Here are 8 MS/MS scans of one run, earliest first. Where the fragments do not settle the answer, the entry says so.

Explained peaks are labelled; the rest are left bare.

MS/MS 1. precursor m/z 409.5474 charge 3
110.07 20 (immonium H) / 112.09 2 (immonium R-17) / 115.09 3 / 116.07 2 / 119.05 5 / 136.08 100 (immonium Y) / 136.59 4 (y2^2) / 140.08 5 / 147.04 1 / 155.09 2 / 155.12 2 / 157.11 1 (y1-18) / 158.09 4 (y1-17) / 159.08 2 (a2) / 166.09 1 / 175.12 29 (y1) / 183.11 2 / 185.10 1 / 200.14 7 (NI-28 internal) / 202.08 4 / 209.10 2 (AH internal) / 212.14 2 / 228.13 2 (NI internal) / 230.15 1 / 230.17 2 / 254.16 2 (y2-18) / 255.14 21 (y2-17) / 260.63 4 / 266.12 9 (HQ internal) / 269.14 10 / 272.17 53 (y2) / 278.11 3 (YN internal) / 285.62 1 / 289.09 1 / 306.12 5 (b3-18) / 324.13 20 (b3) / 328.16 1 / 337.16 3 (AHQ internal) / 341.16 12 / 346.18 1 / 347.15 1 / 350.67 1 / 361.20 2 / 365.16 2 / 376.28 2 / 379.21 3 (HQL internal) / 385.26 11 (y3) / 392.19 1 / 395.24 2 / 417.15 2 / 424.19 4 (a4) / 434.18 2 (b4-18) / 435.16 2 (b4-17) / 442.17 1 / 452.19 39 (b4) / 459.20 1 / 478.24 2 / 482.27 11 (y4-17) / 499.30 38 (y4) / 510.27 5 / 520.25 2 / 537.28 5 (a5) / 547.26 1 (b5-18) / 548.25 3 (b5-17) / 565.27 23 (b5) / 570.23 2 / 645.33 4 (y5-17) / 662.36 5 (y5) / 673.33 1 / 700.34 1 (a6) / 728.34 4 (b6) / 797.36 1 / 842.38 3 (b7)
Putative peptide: DAHQLYNIPR [99%]
Modified residues: none | Chemical formula: C54H83N17O16 | Error: +0.0 ppm | Measured neutral mass: 1225.620 Da | Residues whose order the peaks leave open: D1-H3

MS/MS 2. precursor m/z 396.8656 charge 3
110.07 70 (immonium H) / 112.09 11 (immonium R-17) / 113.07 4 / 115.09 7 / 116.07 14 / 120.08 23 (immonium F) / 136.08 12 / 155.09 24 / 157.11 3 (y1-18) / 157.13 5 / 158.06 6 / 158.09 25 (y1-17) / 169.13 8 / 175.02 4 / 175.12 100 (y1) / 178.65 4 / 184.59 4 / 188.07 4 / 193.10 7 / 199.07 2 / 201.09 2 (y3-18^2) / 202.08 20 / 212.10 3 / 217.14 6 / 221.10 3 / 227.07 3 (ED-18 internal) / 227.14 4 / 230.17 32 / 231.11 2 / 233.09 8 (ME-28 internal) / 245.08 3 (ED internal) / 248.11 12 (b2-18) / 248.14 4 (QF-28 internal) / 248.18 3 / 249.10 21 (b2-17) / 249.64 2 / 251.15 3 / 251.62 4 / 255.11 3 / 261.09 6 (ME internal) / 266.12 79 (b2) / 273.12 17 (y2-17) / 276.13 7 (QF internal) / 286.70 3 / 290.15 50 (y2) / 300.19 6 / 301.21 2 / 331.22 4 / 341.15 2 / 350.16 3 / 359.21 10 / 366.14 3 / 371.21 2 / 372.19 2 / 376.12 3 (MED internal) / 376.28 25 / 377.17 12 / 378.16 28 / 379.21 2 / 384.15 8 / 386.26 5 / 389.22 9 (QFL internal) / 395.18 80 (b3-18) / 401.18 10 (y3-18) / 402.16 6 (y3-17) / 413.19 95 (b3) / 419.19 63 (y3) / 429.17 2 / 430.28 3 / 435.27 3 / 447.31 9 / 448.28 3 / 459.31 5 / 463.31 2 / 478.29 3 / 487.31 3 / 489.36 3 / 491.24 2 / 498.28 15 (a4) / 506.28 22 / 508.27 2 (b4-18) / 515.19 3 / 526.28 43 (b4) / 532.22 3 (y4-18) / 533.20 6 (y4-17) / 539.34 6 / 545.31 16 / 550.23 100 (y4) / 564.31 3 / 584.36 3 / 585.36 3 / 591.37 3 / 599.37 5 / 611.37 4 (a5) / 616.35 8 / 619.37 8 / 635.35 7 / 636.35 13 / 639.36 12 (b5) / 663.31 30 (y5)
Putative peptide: HQFLLMEDR [99%]
Modified residues: none | Chemical formula: C52H81N15O15S | Error: -0.6 ppm | Protein match: Orotate phosphoribosyltransferase (pyrE, A0A1Z3W4F0) | Measured neutral mass: 1187.575 Da | Residues whose order the peaks leave open: H1-Q2

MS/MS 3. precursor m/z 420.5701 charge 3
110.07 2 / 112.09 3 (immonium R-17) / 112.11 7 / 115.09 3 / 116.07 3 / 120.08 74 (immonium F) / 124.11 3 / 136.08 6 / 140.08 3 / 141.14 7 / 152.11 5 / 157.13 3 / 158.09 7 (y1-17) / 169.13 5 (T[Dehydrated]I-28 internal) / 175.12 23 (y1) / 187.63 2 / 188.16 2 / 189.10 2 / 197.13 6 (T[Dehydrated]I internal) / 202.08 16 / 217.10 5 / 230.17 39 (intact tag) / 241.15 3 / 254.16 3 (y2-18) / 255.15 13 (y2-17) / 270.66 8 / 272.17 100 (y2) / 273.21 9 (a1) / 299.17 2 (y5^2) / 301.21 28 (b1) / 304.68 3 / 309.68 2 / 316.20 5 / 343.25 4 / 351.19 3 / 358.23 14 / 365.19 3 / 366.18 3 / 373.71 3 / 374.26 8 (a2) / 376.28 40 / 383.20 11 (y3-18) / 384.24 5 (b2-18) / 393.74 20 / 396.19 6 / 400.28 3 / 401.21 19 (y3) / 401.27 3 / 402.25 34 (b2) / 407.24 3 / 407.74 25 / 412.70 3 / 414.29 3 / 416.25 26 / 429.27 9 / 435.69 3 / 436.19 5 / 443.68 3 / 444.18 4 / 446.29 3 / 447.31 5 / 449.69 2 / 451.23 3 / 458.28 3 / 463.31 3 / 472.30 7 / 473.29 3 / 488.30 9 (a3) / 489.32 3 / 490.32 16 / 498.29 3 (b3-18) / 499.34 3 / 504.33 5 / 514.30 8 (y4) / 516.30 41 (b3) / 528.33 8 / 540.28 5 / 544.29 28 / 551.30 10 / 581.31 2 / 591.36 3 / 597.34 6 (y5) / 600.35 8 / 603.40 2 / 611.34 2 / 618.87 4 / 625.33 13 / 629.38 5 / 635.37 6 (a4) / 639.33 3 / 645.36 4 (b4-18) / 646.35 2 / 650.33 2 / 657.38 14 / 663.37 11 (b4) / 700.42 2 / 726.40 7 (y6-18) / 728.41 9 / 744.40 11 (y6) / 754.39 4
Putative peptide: [TMT6plex]-ATNFT[Dehydrated]IEPR [90%]
Modified residues: a TMT 6/10/11-plex tag on the N-terminus and dehydration on T5 | Chemical formula: C54[13C]4H91N14[15N]O16 | Error: +0.9 ppm | Measured neutral mass: 1258.688 Da | Residues whose order the peaks leave open: none

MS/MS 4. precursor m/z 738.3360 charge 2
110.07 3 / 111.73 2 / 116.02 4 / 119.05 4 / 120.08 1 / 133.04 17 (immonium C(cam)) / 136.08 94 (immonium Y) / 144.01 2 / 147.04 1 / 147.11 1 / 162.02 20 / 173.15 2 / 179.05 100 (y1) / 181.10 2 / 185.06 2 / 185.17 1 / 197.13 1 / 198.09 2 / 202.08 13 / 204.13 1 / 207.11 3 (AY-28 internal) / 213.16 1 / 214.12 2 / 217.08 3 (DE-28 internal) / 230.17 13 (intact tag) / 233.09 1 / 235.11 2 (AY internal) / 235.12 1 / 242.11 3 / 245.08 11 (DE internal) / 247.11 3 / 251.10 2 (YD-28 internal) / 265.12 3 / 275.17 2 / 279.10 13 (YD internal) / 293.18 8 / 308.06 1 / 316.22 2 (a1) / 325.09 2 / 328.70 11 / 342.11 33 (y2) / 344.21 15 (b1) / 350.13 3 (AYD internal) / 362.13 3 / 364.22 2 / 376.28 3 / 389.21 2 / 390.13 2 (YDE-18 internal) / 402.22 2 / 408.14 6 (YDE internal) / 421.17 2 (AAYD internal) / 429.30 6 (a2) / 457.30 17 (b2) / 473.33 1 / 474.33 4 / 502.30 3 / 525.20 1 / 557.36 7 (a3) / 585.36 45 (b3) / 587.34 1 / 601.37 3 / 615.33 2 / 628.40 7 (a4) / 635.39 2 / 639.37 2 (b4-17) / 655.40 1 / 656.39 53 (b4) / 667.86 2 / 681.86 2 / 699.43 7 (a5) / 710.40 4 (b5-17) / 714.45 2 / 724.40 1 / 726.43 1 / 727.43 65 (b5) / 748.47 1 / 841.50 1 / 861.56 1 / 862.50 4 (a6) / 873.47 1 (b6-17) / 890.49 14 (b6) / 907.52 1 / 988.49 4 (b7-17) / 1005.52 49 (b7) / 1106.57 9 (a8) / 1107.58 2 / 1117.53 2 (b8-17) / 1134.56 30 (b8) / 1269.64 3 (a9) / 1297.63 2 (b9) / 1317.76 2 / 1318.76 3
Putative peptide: [TMT6plex]-NLQAAYDEYC[Carbamidomethyl] [99%]
Modified residues: a TMT 6/10/11-plex tag on the N-terminus and carbamidomethylation on C10 | Chemical formula: C61[13C]4H95N14[15N]O22S | Error: -1.8 ppm | Measured neutral mass: 1474.657 Da | Residues whose order the peaks leave open: none

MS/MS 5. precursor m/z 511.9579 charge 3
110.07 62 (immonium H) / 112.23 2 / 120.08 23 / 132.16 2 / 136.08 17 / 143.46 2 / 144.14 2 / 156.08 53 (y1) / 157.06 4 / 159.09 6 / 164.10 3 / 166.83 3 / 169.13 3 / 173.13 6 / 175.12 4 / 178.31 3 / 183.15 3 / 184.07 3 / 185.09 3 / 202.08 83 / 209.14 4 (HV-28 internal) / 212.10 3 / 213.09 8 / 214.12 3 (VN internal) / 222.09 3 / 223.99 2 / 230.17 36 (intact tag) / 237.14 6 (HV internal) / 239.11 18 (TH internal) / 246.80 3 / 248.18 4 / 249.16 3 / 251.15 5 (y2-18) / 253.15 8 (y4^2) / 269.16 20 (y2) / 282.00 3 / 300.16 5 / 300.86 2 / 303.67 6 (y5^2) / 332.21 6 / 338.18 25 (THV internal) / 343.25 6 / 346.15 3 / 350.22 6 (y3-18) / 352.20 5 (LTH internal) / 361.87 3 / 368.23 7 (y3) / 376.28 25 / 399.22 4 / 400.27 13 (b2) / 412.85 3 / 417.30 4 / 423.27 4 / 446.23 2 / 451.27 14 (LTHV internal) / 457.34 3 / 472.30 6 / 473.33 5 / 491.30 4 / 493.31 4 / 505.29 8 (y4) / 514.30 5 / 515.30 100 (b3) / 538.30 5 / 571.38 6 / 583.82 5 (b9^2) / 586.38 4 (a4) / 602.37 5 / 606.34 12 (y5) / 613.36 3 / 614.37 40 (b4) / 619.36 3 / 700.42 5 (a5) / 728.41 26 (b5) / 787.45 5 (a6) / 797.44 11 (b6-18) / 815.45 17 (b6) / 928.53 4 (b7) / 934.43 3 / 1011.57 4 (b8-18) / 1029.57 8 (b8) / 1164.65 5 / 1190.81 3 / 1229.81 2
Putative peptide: [TMT6plex]-GLDVNSLTHVIH [99%]
Modified residues: a TMT 6/10/11-plex tag on the N-terminus | Chemical formula: C65[13C]4H113N18[15N]O20 | Error: +0.3 ppm | Measured neutral mass: 1532.852 Da | Residues whose order the peaks leave open: G1-L2

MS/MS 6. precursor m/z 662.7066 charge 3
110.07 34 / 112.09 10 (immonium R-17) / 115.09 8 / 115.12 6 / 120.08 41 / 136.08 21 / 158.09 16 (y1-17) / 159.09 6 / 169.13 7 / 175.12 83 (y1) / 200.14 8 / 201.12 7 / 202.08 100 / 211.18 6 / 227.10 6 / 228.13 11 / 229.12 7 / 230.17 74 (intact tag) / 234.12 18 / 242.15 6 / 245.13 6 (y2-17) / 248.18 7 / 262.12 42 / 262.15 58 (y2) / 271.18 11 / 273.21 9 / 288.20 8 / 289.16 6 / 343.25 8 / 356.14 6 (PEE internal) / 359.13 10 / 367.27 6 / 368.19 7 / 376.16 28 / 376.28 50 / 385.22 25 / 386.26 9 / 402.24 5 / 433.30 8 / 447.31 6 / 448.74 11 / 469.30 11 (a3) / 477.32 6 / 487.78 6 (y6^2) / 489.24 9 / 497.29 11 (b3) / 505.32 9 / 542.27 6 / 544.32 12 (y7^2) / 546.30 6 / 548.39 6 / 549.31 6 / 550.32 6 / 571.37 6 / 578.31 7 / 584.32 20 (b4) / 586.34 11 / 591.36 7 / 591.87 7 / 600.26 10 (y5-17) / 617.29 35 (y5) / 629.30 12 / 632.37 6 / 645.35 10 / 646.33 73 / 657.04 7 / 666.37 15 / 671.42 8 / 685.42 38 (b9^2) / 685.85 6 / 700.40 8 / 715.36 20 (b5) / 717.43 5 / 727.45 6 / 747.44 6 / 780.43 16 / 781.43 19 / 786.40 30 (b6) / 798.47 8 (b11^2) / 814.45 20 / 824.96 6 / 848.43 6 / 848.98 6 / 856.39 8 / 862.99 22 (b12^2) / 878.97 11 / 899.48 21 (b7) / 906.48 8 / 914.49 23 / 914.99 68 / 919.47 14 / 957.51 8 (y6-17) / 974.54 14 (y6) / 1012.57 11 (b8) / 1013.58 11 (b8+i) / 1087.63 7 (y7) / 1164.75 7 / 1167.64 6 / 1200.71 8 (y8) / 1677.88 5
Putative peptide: [TMT6plex]-D[Dehydrated]GISMALIK[TMT6plex]PEESR [80%]; else [TMT6plex]-DGIS[Dehydrated]MALIK[TMT6plex]PEESR [10%]
Measured neutral mass: 1985.098 Da

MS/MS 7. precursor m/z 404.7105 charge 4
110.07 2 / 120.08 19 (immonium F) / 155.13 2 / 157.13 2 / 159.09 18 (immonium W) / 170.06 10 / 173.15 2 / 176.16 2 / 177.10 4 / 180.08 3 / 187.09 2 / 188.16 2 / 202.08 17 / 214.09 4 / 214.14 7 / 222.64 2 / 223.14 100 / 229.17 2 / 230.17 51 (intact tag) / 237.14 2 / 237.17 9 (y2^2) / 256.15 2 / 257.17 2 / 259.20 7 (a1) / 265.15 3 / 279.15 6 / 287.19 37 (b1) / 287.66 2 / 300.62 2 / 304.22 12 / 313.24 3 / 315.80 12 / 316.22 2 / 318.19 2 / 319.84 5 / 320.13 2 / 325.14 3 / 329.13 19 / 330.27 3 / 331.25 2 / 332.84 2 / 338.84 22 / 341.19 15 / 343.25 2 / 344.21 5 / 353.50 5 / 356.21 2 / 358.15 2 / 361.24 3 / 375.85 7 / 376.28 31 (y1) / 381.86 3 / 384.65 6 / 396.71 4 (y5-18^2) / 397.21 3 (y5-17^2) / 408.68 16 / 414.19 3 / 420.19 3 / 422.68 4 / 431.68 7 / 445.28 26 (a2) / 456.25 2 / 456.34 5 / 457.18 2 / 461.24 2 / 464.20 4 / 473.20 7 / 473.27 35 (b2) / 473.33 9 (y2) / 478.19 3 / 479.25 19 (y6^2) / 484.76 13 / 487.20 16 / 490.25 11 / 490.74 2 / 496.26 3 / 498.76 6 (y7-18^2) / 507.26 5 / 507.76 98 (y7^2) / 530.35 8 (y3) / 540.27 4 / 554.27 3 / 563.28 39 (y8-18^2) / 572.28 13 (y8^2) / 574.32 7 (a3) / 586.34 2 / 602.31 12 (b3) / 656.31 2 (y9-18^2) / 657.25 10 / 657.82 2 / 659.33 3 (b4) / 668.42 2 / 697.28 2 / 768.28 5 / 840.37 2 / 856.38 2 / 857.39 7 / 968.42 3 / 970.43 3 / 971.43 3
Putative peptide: [TMT6plex]-GWEGFEIGPK[TMT6plex] and a calcium ion in place of two protons (+37.947 Da), position not fixed by the fragments [90%]
Measured neutral mass: 1614.813 Da

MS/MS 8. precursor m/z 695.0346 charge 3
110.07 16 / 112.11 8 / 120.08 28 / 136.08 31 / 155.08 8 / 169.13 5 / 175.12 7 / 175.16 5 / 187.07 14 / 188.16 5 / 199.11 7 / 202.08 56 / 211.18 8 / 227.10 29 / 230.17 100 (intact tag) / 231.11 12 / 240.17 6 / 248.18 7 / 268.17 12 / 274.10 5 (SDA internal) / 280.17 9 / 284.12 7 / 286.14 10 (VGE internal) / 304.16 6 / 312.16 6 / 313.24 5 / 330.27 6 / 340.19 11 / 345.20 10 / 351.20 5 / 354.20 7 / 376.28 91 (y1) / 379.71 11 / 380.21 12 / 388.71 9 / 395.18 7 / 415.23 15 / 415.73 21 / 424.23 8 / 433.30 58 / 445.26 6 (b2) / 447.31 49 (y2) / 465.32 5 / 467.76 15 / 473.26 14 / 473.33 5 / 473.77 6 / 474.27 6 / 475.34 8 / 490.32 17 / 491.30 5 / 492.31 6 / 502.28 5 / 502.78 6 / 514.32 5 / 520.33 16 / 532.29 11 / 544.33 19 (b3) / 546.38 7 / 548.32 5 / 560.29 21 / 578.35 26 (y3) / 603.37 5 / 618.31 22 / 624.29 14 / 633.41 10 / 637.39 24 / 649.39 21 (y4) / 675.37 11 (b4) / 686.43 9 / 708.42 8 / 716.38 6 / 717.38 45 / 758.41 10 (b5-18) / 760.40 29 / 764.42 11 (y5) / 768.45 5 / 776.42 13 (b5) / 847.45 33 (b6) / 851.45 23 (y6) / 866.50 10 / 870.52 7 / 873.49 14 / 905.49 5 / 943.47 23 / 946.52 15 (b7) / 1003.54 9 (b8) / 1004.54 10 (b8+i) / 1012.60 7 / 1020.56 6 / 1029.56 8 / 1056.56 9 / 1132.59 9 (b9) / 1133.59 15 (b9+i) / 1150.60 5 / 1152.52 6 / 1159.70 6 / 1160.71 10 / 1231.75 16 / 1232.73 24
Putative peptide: [TMT6plex]-QSVMTAVGEVSDAMAK[TMT6plex] as its M+1 isotope [90%]
Modified residues: a TMT 6/10/11-plex tag on the N-terminus and a TMT 6/10/11-plex tag on K16 | Chemical formula: C82[13C]8H154N20[15N]2O29S2 | Protein match: TolC family protein (EU348_18555, A0A411DRT3) | Measured neutral mass: 2082.082 Da (M+1 peak) | Residues whose order the peaks leave open: Q1-S2

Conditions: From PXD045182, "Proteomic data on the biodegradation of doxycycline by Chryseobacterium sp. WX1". The sample was taken from Chryseobacterium sp. P567. enzyme=trypsin. MS2 spectra: HCD, acquired on Orbitrap Exploris 480.